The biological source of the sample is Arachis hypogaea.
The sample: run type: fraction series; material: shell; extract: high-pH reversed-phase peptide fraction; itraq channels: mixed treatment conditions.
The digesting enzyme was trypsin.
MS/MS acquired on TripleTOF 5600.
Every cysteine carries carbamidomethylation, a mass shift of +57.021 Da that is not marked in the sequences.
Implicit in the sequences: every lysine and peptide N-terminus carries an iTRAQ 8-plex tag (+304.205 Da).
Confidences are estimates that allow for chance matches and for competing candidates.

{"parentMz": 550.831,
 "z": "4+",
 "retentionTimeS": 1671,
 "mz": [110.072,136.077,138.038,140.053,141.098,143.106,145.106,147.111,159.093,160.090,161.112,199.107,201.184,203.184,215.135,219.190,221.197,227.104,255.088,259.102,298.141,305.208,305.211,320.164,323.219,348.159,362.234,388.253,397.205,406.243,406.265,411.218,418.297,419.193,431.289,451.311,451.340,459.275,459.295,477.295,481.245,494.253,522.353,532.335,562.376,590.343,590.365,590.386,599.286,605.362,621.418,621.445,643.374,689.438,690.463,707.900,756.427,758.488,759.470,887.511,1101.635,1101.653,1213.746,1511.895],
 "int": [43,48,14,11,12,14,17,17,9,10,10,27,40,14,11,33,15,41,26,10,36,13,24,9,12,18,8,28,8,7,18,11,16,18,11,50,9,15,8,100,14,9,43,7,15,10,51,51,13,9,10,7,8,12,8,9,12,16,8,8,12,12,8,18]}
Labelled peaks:
m/z 451.311: y1 +K
m/z 522.353: y2 +A
m/z 621.418: y3 +V
m/z 758.488: y4 +H
m/z 887.511: y5 +E
m/z 1101.653: y7 +TL
m/z 707.900: y10²⁺ +EAI
m/z 1511.895: y11 +P
m/z 756.427: y11²⁺
m/z 406.265: b1 +T
m/z 477.295: b2 +A
m/z 590.386: b3 +I
m/z 689.438: b4 +V
m/z 459.295: b2-H2O
m/z 562.376: a3
m/z 298.141: int(PEA)
m/z 397.205: int(VPEA)
m/z 411.218: int(PEAI)
m/z 110.072: imm(H)
m/z 305.211: cleaved tag
Proposed peptide: TAIVPEAITLEHVAK
Certainty: 0.99
Modified residues: only the fixed ones
Monoisotopic mass: 2199.3088 Da
Matched intensity: 42%
Backbone bonds with an ion: 11 of 14
Measured neutral mass: 2199.295 Da
Residues the ladder does not order: E6-I8, T9-L10